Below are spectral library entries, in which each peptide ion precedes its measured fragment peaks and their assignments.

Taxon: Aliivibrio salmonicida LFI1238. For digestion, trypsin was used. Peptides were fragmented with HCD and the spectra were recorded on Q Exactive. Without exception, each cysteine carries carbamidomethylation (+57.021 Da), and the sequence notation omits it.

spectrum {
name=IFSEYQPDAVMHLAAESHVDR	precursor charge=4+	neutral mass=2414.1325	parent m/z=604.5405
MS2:
171.0763 [57],
171.1491 [520],
175.1189 [240] y1,
181.0970 [196],
185.1648 [82],
186.0872 [157],
189.0869 [155],
199.1441 [300],
207.1129 [66],
213.0869 [122],
213.1595 [61],
215.1392 [57],
217.0818 [303],
233.1647 [596] a2,
235.1078 [72],
247.1075 [82],
249.1596 [91],
251.1499 [64],
261.1596 [177] b2,
269.1065 [83],
272.1719 [72],
273.1916 [65],
275.1022 [109],
284.1238 [243] int PDA,
285.1553 [130],
290.1455 [56] y2,
292.1289 [279],
299.1713 [69],
329.1933 [168],
346.1402 [80],
355.1973 [88],
380.1449 [113] int SEY,
383.1920 [154] int PDAV,
384.2241 [84],
389.2145 [73] y3,
398.2393 [78],
442.2770 [107],
514.2318 [62] int PDAVM,
549.9355 [78] y15 3+,
555.3615 [85],
567.7864 [115] y10 2+,
586.9473 [65],
613.3055 [149] y5,
633.3064 [77] y11 2+,
651.2912 [116] int PDAVMH,
656.4086 [97],
713.4299 [795],
718.3579 [106] y13 2+,
742.3475 [100] y6,
764.3757 [74],
766.9013 [84],
767.4008 [88],
775.8736 [58] y14 2+,
813.3839 [206] y7,
824.3981 [537] y15 2+,
826.5141 [529],
879.9163 [119] y16-NH3 2+,
884.4199 [388] y8,
954.5757 [58],
994.5728 [93],
997.5065 [273] y9,
1011.5945 [1000],
1134.5652 [241] y10,
1265.6055 [129] y11
}
P(correct): 0.99

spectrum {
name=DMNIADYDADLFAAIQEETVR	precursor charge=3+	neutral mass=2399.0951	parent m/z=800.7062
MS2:
171.0764 [322],
171.1129 [100],
173.1285 [158] int TV-CO,
175.1191 [415] y1,
183.1494 [113],
185.1285 [174] int IA,
185.1649 [101],
187.0713 [96] int AD,
197.1288 [94],
200.1395 [261] int NI-CO,
201.0871 [103],
201.1236 [182] int TV,
214.1185 [94],
215.1389 [220],
219.0800 [510] a2,
219.1133 [110] int FA,
227.1751 [94],
228.1347 [211] int NI,
229.1183 [112] int DL,
233.1650 [95],
242.1500 [156] int IQ,
243.1341 [316],
247.0749 [490] b2,
249.1596 [121],
258.1082 [111] int QE,
258.1447 [100],
274.1876 [171] y2,
279.0976 [125] int DY,
290.1498 [108] int FAA,
300.1554 [238] int IAD,
302.0982 [134] int DAD,
311.1714 [105],
361.1177 [951] b3,
371.1927 [126] int IQE,
375.2350 [283] y3,
443.2149 [134],
446.2074 [187] a4,
465.1621 [181] int ADYD,
474.2025 [212] b4,
504.2797 [411] y4,
545.2382 [122] b5,
560.3152 [109],
580.1894 [97],
602.2943 [132],
633.3213 [557] y5,
675.3807 [126],
676.3653 [227],
707.3822 [195],
743.3704 [189] y6-H2O,
744.3514 [171] y6-NH3,
746.4218 [99],
761.3781 [1000] y6,
764.3099 [93],
807.4617 [97],
871.4858 [127],
874.4629 [614] y7,
945.5009 [749] y8,
1016.5377 [819] y9,
1045.5681 [131],
1046.5546 [192],
1124.4243 [111] b10,
1163.6086 [479] y10,
1237.5095 [108] b11,
1276.6897 [184] y11
}
P(correct): 0.99